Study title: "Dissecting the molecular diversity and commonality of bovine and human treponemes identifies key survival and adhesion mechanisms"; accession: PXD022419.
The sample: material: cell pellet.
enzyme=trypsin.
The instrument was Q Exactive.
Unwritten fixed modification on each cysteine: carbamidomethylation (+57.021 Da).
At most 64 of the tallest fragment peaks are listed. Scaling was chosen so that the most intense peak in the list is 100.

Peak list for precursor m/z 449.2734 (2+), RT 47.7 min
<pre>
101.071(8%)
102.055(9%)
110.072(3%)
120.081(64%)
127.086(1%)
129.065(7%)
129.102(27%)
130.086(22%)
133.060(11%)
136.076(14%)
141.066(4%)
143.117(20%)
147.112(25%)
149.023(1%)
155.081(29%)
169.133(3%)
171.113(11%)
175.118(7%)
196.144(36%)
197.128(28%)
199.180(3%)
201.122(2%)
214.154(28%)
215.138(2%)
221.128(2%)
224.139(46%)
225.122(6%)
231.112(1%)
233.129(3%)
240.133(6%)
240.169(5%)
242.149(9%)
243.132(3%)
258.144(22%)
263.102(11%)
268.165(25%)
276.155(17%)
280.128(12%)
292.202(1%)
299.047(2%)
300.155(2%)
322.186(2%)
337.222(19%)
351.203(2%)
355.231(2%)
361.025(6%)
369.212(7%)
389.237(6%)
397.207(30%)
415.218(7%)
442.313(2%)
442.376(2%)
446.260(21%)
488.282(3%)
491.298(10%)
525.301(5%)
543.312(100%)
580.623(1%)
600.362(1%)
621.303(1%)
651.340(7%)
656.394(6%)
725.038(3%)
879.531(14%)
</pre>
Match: QLIPGLEK
Estimated confidence: 99%
Close rivals: none found
Chemical formula: C41H72N10O12
Explained intensity: 64%
Bonds covered: 6 of 7
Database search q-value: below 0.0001
Protein: Peptidyl-prolyl cis-trans isomerase (HMPREF9195_02203, A0AA87TE00)
Measured neutral mass: 896.532 Da
Interpreted peaks: 101.071 = a1+; 102.055 = E immonium; 127.086 = PG-CO internal; 129.102 = y1-H2O+; 130.086 = y1-NH3+; 143.117 = GL-CO internal; 147.112 = y1+; 155.081 = PG internal; 171.113 = GL internal; 214.154 = a2+; 215.138 = LE-CO internal; 224.139 = b2-H2O+; 225.122 = b2-NH3+; 242.149 = b2+; 243.132 = LE internal; 258.144 = y2-H2O+; 268.165 = IPG internal; 276.155 = y2+; 300.155 = GLE internal; 337.222 = b3-H2O+; 355.231 = b3+; 389.237 = y3+; 397.207 = PGLE internal; 446.260 = y4+; 491.298 = b5-H2O+; 525.301 = y5-H2O+; 543.312 = y5+; 656.394 = y6+